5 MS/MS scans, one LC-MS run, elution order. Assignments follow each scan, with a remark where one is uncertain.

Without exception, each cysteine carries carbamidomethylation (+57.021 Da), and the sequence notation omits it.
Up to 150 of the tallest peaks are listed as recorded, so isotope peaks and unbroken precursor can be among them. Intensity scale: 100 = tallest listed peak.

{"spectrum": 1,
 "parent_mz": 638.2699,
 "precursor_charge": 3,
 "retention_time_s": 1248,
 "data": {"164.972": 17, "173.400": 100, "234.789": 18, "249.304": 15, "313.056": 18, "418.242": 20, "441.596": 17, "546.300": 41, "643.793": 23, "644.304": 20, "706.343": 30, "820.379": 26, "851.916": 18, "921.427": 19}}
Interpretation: MTCESPGTGATNCGAGVSR (prob. 0.90)
Identified fragments: y(4) at 418.242, y(6) +GA at 546.300, y(7) +C at 706.343, y(8) +N at 820.379, y(9) +T at 921.427, y(14)-H2O^2+ at 643.793, y(14)-NH3^2+ at 644.304

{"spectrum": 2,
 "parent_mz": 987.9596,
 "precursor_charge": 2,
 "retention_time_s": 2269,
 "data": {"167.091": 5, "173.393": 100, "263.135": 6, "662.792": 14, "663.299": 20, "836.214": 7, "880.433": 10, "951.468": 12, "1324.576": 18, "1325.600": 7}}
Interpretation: IAAHQMEVAEEDLEYVGA (prob. 0.60)
Identified fragments: b(8) at 880.433, b(9) +A at 951.468, b(12) +EED at 1324.576, b(12)^2+ at 662.792, b(12)^2+ 13C at 663.299

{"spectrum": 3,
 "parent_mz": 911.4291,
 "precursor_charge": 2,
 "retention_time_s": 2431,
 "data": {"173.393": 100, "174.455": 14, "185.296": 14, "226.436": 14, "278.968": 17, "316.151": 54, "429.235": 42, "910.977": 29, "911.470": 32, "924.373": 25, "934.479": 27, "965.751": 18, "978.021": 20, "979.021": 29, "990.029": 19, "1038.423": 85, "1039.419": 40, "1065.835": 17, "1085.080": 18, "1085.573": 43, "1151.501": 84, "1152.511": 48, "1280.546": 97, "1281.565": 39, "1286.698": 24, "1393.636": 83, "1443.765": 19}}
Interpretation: SVEILELNDQ(deam)NFDER (prob. 0.50); SVEILELNDQN(deam)FDER (prob. 0.35)
Identified fragments (best match): y(7) at 924.373, y(8) +N at 1038.423, y(9) +L at 1151.501, y(10) +E at 1280.546, y(11) +L at 1393.636, b(3) +SVE at 316.151, b(4) +I at 429.235, y(8) 13C at 1039.419, y(9) 13C at 1152.511

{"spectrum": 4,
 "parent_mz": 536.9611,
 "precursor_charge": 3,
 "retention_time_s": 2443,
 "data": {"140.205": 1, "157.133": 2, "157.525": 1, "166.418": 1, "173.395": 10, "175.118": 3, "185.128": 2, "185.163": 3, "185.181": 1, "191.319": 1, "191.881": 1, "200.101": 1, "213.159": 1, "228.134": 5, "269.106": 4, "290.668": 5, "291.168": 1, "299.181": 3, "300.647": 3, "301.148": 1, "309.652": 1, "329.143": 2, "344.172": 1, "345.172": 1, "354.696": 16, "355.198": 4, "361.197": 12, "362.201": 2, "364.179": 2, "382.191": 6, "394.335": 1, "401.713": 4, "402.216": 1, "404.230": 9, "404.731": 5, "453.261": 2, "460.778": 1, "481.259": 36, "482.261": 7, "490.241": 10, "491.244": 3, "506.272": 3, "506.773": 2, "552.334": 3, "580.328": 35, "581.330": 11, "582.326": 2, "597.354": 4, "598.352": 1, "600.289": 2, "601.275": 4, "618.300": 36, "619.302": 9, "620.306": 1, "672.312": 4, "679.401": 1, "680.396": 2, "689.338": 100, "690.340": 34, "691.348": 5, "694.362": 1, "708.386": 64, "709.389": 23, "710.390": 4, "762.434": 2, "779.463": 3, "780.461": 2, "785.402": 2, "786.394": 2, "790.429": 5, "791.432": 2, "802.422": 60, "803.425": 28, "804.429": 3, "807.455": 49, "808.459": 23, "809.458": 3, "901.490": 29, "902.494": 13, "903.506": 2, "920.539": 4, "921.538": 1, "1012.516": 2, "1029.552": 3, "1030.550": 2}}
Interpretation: HMLVVQVIAQQ(deam)WR (prob. 0.99)
Identified fragments: y(1) +R at 175.118, y(2) +W at 361.197, y(3) +Q(deam) at 490.241, y(4) +Q at 618.300, y(4)^2+ at 309.652, y(5) +A at 689.338, y(6) +I at 802.422, y(6)^2+ at 401.713, y(7) +V at 901.490, y(8) +Q at 1029.552, b(2) +HM at 269.106, b(3) +L at 382.191, b(4) +V at 481.259, b(5) +V at 580.328, b(5)^2+ at 290.668, b(6) +Q at 708.386, b(6)^2+ at 354.696, b(7) +V at 807.455, b(7)^2+ at 404.230, b(8) +I at 920.539, b(8)^2+ at 460.778, y(2)-NH3 at 344.172, y(4)-H2O at 600.289, y(4)-NH3 at 601.275, y(5)-NH3 at 672.312, y(6)-NH3 at 785.402, y(8)-NH3 at 1012.516, b(3)-H2O at 364.179, b(7)-NH3 at 790.429, a(4) at 453.261, a(5) at 552.334, a(6) at 680.396, a(7) at 779.463, int IA-CO at 157.133, int IA at 185.128, int LV-CO at 185.163, int AQ at 200.101, int LV at 213.159, int VQ at 228.134, int AQQ(deam) at 329.143, b(5)^2+ 13C at 291.168, b(6)^2+ 13C at 355.198, y(2) 13C at 362.201, y(6)^2+ 13C at 402.216, b(7)^2+ 13C at 404.731, b(4) 13C at 482.261, y(3) 13C at 491.244, b(5) 13C at 581.330, y(4) 13C at 619.302, y(4) 13C2 at 620.306, y(5) 13C at 690.340, y(5) 13C2 at 691.348, b(6) 13C at 709.389, b(6) 13C2 at 710.390, a(7) 13C at 780.461, b(7)-NH3 13C at 791.432, y(6) 13C at 803.425, y(6) 13C2 at 804.429, b(7) 13C at 808.459, b(7) 13C2 at 809.458, y(7) 13C at 902.494, b(8) 13C at 921.538, y(8) 13C at 1030.550

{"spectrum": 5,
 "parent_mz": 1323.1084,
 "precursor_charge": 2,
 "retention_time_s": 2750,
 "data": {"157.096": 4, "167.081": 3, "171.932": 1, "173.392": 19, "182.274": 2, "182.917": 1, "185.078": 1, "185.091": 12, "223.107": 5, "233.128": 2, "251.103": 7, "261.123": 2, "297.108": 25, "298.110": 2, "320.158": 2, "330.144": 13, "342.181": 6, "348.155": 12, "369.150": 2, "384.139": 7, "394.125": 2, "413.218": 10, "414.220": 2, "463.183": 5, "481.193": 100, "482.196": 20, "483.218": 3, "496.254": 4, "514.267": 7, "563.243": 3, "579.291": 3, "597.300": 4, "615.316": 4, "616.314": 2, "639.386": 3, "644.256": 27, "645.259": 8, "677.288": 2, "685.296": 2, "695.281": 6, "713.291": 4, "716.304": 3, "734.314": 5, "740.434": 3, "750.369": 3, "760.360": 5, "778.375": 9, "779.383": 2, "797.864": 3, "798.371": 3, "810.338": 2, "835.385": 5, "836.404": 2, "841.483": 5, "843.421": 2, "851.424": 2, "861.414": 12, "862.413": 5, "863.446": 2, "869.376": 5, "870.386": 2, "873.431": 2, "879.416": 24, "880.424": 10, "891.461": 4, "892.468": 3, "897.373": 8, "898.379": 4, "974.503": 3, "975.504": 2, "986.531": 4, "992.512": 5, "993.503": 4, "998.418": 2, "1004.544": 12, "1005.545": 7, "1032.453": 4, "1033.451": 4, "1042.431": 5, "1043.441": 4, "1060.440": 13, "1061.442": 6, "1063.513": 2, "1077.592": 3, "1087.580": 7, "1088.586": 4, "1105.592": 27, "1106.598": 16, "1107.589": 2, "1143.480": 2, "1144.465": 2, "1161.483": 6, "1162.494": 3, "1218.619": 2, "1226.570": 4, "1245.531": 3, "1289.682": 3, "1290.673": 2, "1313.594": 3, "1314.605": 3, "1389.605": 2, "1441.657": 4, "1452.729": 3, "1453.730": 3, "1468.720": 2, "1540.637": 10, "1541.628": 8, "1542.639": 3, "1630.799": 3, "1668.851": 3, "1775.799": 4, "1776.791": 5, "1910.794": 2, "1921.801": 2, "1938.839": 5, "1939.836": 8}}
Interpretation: LLPPFATTYTPSYSGAGGGYYPSYD (prob. 0.90)
Identified fragments: y(2) +YD at 297.108, y(3) +S at 384.139, y(4) +P at 481.193, y(5) +Y at 644.256, b(6) at 639.386, b(7) +T at 740.434, b(8) +T at 841.483, b(9) +Y at 1004.544, b(10) +T at 1105.592, b(12) +PS at 1289.682, b(13) +Y at 1452.729, y(4)-H2O at 463.183, b(9)-H2O at 986.531, b(10)-H2O at 1087.580, a(10) at 1077.592, int PS-CO at 157.096, int PS-H2O at 167.081, int PS at 185.091, int SY-CO at 223.107, int YP-CO at 233.128, int SY at 251.103, int YP at 261.123, int FAT at 320.158, int PSY-H2O at 330.144, int PPF at 342.181, int PSY at 348.155, int PPFA at 413.218, int PPFAT at 514.267, int PSYSGA at 563.243, int PPFATT at 615.316, y(2) 13C at 298.110, int PPFA 13C at 414.220, y(4) 13C at 482.196, int PPFATT 13C at 616.314, y(5) 13C at 645.259, b(9) 13C at 1005.545, b(10)-H2O 13C at 1088.586, b(10) 13C at 1106.598, b(13) 13C at 1453.730

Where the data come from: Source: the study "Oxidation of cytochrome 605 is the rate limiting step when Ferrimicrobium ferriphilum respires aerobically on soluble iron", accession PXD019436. Species of origin: Ferrimicrobium acidiphilum DSM 19497. Experimental condition: run type: fraction series; strain: DSM 19497; material: cells; fraction: basic reverse phase fraction 04. Enzyme used for proteolysis: trypsin. Spectra were acquired by HCD fragmentation; the instrument was Orbitrap Fusion.